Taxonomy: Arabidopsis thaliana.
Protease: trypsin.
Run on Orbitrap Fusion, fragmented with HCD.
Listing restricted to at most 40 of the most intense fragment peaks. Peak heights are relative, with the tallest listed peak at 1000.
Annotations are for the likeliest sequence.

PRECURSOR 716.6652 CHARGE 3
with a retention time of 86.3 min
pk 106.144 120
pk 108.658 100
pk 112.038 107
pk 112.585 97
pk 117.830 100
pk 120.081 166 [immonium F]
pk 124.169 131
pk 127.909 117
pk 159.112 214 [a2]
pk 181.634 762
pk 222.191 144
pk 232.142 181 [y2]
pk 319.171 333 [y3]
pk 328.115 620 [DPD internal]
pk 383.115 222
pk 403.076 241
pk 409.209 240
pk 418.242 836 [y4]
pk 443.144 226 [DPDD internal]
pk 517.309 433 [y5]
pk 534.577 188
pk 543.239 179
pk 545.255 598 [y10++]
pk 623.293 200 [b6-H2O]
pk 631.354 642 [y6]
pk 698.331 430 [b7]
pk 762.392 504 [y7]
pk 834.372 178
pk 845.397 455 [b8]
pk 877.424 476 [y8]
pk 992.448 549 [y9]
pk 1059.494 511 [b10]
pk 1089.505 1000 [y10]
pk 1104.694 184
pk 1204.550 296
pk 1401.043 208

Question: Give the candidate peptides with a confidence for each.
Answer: SVMHSVGFVDPDDMNVVSGR [very high, 99%]

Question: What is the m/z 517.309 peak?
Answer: The peak at m/z 517.309 is the ion y5, which here means the last 5 residues (VVSGR), charge 1+.